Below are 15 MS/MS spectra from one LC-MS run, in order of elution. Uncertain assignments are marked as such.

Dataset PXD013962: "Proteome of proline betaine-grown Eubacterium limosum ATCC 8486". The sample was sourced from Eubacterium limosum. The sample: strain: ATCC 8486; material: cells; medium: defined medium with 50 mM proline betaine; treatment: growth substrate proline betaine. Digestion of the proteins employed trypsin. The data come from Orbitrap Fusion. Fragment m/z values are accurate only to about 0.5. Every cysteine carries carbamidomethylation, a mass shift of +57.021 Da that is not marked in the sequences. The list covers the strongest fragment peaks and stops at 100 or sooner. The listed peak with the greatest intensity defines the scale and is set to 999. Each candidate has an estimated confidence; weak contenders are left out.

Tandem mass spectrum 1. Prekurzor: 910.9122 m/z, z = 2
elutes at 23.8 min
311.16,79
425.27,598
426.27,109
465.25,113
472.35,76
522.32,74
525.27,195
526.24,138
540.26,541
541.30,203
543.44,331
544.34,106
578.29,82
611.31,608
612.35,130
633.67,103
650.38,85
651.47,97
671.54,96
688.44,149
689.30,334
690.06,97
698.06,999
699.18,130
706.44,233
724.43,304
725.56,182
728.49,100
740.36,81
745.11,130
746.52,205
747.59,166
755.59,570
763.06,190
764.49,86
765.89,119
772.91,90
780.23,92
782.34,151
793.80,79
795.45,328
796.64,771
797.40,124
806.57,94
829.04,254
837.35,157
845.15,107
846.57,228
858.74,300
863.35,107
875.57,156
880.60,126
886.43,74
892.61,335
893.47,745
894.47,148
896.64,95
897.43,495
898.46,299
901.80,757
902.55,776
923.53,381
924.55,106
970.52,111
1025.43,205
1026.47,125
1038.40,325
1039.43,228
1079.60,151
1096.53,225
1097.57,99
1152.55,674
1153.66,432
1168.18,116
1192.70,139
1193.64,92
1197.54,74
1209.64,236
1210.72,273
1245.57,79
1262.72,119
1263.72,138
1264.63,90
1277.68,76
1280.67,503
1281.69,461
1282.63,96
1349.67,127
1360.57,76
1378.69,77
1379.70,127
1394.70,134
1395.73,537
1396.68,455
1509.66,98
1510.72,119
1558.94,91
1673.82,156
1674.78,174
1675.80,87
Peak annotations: none
Match: unidentified

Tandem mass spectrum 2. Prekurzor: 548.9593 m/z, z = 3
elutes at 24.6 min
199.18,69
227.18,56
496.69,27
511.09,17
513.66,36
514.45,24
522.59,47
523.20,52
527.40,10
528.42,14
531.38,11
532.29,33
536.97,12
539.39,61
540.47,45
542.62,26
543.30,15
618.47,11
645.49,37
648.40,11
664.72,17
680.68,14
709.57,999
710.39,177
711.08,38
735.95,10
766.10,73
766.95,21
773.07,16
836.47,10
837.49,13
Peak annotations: none
Match: none found

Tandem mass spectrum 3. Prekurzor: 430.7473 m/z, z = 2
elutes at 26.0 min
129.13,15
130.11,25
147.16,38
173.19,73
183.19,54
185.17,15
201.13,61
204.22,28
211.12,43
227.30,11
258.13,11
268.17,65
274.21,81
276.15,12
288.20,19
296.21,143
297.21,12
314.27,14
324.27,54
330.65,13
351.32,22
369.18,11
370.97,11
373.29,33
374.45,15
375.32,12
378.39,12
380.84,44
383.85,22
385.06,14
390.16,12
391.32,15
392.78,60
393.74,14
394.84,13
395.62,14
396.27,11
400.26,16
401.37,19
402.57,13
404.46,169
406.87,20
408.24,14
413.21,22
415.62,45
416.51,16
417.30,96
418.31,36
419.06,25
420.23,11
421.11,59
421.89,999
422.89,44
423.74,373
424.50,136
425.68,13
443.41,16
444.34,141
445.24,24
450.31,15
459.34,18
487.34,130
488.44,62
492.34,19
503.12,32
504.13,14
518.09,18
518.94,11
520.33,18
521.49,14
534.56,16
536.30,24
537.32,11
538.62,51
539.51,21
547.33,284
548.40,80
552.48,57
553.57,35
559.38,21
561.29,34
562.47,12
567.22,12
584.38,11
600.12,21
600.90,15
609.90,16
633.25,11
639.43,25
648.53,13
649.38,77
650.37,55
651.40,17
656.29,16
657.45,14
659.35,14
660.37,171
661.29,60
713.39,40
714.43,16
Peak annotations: 130.11: y1-NH3; 147.16: y1; 173.19: a2; 183.19: b2-H2O; 201.13: b2; 204.22: y2; 274.21: y5++; 296.21: b3-H2O; 351.32: y3; 421.89: parent-H2O++; 547.33: y5; 548.40: y5 M+1; 639.43: b6-H2O; 660.37: y6; 661.29: y6 M+1
Match: EAIPVFGK (confidence 85%); else anything else (confidence 15%)
Calculated mass: 859.4804 Da
Error: -0.4 ppm
Bond coverage: 5 of 7
Residues the ladder does not order: E1-A2, P4-V5

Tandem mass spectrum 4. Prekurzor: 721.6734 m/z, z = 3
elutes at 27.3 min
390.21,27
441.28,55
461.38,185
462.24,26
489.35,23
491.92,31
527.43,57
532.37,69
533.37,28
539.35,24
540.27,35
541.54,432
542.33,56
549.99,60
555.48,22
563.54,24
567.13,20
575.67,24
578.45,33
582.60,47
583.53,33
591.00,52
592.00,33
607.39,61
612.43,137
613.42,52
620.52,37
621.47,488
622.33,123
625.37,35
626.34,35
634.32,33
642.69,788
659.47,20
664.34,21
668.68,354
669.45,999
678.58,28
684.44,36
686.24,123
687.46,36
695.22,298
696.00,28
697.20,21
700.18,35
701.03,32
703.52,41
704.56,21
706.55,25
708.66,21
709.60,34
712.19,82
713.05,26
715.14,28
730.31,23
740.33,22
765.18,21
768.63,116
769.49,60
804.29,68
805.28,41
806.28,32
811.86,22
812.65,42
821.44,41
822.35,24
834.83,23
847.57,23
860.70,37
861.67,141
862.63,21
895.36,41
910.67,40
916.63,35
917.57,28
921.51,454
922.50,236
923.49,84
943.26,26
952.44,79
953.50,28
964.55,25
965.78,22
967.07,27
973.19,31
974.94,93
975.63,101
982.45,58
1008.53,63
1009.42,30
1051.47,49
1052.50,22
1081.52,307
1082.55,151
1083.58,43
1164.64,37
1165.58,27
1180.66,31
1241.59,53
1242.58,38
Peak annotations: none
Match: not identified

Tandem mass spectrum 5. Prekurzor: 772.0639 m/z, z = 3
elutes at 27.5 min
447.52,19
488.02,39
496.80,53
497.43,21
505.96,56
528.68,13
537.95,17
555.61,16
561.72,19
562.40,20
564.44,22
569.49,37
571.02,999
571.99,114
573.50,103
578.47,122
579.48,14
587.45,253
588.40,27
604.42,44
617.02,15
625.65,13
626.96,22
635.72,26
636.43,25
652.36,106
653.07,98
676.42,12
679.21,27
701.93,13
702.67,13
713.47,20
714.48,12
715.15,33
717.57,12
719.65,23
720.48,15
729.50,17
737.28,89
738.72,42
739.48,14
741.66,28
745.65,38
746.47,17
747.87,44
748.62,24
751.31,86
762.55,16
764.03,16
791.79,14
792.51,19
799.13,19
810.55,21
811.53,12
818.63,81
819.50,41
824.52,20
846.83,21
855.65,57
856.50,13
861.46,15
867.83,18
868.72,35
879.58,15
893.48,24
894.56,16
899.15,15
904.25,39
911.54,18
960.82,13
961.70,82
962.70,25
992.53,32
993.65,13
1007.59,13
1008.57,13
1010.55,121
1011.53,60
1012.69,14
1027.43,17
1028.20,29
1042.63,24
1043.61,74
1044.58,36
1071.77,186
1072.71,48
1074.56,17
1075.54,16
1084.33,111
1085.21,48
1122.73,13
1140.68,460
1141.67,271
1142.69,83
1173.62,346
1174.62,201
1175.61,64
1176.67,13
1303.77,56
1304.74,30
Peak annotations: none
Match: unidentified

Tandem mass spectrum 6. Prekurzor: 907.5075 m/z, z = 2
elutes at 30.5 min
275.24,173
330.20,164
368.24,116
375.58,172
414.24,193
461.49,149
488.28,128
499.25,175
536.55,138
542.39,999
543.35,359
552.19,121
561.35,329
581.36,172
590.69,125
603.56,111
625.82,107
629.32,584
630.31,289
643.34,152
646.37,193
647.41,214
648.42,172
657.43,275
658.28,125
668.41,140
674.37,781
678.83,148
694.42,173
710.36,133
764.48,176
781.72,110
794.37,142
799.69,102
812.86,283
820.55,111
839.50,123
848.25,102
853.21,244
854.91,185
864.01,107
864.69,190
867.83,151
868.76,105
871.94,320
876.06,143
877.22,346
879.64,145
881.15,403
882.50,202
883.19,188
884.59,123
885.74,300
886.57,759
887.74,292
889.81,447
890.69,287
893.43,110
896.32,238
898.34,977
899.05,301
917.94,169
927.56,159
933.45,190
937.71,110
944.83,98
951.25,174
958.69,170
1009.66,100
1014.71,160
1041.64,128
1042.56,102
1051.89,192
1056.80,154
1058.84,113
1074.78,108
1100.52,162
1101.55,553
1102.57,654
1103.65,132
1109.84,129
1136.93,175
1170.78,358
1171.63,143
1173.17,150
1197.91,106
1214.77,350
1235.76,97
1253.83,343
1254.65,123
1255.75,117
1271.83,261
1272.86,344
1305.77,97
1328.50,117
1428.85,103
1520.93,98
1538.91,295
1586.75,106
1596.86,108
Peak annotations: none
Match: no reliable match

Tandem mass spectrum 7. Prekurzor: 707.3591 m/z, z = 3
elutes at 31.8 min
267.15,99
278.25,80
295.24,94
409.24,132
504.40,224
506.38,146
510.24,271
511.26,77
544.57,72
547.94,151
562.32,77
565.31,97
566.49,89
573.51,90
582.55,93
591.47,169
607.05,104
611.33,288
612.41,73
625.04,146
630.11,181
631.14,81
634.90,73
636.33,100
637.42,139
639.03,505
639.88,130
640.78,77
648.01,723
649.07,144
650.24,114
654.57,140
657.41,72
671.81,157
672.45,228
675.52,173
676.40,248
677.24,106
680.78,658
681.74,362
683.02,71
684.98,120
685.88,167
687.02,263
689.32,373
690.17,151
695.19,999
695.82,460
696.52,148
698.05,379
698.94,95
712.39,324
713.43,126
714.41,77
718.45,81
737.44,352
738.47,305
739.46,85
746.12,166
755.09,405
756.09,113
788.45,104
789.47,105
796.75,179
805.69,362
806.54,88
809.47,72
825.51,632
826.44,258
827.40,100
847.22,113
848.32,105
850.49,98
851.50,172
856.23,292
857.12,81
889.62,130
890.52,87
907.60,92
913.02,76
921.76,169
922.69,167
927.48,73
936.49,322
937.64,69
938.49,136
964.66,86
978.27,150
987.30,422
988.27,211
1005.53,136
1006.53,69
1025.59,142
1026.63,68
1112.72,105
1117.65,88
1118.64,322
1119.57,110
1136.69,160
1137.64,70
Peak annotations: none
Match: not identified

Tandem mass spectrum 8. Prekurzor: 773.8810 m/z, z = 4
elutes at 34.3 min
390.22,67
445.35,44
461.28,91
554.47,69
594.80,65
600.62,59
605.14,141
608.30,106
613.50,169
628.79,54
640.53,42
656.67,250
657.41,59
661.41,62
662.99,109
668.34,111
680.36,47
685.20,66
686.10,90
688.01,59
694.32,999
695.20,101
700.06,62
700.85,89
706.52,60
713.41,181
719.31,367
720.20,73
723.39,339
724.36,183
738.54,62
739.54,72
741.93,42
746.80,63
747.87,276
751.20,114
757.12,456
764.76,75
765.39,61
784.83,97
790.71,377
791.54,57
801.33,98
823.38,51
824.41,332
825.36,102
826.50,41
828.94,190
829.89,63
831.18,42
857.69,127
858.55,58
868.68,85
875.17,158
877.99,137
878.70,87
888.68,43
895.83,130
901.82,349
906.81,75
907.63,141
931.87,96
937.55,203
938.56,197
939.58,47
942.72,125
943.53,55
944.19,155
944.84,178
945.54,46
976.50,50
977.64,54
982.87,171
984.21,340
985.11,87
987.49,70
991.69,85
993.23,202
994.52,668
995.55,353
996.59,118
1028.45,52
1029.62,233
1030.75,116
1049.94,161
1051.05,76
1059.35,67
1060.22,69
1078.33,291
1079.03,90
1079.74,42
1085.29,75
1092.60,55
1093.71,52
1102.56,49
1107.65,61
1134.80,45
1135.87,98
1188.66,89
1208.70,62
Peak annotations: none
Match: unassigned

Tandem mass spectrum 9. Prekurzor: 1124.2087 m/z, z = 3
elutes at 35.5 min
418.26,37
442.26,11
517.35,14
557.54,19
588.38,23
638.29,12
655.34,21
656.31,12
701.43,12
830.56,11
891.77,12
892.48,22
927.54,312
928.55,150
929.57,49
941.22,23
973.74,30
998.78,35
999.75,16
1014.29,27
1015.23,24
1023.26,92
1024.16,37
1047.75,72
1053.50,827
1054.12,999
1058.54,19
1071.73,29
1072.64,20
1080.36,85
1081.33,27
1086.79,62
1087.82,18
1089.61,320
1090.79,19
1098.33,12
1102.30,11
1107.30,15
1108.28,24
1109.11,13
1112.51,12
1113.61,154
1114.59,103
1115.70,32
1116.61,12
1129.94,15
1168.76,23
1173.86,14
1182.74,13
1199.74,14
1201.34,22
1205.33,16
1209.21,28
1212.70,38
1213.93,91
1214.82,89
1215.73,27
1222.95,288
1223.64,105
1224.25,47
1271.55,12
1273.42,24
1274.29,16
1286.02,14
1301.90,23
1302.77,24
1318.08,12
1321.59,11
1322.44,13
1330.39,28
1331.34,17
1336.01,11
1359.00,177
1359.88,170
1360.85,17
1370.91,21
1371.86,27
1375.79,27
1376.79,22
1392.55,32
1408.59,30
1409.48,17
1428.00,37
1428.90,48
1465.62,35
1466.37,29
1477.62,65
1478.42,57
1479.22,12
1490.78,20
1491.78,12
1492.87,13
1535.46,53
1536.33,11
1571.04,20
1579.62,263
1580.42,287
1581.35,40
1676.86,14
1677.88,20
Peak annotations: none
Match: not identified

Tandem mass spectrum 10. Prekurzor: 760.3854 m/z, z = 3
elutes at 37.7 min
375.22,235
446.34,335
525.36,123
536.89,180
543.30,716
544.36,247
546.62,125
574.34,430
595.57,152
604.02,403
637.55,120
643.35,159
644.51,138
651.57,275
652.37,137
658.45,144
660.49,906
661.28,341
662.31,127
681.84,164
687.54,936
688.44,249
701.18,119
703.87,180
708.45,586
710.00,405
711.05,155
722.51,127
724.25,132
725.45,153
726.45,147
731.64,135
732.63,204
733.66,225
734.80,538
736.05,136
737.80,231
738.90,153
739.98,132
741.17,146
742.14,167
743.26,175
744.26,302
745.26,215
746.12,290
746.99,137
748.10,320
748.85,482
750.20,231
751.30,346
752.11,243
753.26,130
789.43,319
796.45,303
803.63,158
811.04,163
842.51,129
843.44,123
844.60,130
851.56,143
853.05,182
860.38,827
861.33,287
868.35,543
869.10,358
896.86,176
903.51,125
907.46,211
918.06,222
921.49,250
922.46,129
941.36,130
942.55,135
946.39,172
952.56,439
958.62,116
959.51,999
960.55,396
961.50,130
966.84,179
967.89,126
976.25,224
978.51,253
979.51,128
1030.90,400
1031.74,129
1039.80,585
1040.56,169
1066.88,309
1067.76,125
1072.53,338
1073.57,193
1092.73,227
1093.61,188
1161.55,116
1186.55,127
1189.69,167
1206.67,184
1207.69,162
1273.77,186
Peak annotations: none
Match: none found

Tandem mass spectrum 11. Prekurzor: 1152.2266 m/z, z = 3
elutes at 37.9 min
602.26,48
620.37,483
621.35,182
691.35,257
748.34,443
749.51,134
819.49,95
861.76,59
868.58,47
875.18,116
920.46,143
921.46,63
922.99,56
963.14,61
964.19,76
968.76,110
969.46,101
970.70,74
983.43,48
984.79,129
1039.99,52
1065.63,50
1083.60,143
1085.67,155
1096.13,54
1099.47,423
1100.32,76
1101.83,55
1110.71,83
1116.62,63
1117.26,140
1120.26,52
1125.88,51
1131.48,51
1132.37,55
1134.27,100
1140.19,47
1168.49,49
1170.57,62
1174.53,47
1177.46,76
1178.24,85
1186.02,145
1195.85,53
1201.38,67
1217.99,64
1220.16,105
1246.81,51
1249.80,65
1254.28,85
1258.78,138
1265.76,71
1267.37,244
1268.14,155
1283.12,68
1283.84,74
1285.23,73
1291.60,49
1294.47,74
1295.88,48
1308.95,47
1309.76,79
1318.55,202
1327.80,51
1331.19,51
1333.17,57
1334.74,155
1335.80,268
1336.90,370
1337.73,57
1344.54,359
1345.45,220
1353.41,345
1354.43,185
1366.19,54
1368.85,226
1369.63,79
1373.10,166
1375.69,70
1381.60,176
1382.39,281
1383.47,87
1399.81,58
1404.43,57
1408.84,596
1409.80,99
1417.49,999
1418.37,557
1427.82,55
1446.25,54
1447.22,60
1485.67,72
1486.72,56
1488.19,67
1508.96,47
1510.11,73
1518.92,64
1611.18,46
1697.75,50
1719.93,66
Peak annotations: none
Match: no confident match

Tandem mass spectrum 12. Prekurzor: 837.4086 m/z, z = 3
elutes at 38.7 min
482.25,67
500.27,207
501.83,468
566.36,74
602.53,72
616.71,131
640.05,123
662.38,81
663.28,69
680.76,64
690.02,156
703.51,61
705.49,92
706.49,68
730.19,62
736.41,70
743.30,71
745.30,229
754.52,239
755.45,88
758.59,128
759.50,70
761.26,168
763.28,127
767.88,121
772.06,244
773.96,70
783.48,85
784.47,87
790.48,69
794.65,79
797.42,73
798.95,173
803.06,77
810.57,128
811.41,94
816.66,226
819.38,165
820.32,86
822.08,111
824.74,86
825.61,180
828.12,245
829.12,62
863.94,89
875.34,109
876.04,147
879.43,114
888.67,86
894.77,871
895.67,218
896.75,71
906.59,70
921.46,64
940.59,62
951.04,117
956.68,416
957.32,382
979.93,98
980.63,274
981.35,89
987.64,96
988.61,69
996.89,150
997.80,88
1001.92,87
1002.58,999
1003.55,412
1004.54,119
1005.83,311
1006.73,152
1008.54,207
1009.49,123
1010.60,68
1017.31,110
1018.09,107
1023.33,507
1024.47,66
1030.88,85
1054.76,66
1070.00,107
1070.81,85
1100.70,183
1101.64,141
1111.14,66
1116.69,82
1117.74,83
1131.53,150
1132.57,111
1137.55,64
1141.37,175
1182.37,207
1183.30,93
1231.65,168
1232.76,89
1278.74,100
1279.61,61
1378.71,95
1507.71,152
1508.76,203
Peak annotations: 482.25: b5-H2O; 500.27: b5; 501.83: y9++; 566.36: y10++; 602.53: y5; 640.05: y11++; 690.02: b13++; 703.51: y6; 705.49: y12++; 754.52: b14++; 783.48: b8; 790.48: y7; 803.06: b15++; 863.94: y15++; 894.77: b17-H2O++; 956.68: y17++; 987.64: b10; 988.61: b10 M+1; 1002.58: y9; 1003.55: y9 M+1; 1005.83: y18++; 1070.00: y19++; 1100.70: b11; 1101.64: b11 M+1; 1131.53: y10; 1132.57: y10 M+1; 1231.65: b12; 1232.76: b12 M+1; 1278.74: y11; 1279.61: y11 M+1; 1378.71: b13; 1507.71: b14
Match: EAGIEPSVGFIMFEPDSTINDLK as its M+1 isotope (confidence 90%)
Calculated mass: 2508.2094 Da
Bond coverage: 13 of 22
Residues the ladder does not order: E1-I4, S7-V8, G9-F10, I19-K23

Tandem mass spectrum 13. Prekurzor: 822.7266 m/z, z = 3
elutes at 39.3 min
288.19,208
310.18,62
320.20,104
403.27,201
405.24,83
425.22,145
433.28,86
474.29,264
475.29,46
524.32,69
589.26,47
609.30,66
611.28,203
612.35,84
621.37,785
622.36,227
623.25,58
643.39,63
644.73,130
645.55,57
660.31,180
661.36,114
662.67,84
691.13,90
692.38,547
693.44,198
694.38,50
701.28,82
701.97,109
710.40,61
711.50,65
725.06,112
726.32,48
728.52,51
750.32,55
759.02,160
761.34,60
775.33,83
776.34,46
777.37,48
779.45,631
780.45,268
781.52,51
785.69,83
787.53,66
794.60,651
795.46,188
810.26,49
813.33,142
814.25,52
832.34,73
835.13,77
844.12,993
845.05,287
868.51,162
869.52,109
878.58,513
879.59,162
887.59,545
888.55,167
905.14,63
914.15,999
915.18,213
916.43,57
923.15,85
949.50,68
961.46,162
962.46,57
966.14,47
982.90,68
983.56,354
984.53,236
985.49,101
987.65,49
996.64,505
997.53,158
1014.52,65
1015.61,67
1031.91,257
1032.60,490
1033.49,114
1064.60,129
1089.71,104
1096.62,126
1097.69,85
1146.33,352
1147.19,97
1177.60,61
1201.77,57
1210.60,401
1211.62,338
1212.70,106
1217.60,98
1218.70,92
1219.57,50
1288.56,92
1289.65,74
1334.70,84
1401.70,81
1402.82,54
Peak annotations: 288.19: y2; 403.27: y3; 474.29: y4; 589.26: b5; 609.30: b12++; 621.37: y5; 622.36: y5 M+1; 644.73: b13++; 660.31: y13++; 692.38: y6; 693.44: y6 M+1; 701.28: b14++; 759.02: b15++; 761.34: b7; 779.45: y7; 780.45: y7 M+1; 794.60: b16++; 832.34: b8; 844.12: b17++; 878.58: y8; 879.59: y8 M+1; 887.59: b18++; 914.15: b19-H2O++; 923.15: b19++; 949.50: y9; 961.46: b9; 962.46: b9 M+1; 987.65: b20-H2O++; 996.64: b20++; 1031.91: b21++; 1064.60: y10; 1089.71: b22++; 1146.33: b23++; 1177.60: y11; 1217.60: b12; 1218.70: b12 M+1; 1288.56: b13; 1289.65: b13 M+1; 1401.70: b14; 1402.82: b14 M+1
Match: LDISCDGAEGQAALDAVSAFADIR as its M+1 isotope (confidence 90%)
Calculated mass: 2464.1540 Da
Bond coverage: 17 of 23
Residues the ladder does not order: L1-C5, D6-G7, G10-Q11

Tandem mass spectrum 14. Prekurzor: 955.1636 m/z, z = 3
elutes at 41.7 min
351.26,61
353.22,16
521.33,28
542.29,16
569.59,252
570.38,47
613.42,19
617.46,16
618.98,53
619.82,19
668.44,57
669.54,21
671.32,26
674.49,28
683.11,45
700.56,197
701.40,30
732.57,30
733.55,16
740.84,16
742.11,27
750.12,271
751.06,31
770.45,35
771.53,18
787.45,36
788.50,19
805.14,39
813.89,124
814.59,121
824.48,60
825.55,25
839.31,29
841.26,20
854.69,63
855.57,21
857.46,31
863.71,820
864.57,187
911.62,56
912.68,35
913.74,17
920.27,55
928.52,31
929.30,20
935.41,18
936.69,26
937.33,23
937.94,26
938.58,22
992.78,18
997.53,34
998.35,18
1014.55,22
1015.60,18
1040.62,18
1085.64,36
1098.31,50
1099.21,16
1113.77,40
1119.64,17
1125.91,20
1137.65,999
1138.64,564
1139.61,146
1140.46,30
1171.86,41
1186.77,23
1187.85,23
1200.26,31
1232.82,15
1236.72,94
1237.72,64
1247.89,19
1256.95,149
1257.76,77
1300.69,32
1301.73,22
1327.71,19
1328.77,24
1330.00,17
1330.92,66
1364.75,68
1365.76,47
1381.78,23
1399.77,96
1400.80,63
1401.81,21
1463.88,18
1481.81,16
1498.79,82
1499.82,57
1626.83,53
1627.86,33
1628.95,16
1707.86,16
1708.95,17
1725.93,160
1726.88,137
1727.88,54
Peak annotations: none
Match: no confident match

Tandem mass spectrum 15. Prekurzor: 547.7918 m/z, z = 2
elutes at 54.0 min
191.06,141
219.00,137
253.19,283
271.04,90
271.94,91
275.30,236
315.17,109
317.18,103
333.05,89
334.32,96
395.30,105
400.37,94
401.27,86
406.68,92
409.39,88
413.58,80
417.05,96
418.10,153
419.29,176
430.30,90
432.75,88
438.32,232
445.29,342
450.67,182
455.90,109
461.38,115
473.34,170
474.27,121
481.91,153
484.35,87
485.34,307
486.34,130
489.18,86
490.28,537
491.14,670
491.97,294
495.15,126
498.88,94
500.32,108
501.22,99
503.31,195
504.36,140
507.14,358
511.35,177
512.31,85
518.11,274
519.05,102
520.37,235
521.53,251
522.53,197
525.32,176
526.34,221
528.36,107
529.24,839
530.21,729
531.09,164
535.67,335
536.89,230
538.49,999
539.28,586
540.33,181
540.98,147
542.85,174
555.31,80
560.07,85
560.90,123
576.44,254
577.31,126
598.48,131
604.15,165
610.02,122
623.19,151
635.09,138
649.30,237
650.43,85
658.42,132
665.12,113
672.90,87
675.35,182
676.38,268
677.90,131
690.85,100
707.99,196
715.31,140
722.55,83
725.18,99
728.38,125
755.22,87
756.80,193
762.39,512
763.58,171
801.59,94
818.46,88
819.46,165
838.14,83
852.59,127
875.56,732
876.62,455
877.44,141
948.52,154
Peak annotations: none
Match: not identified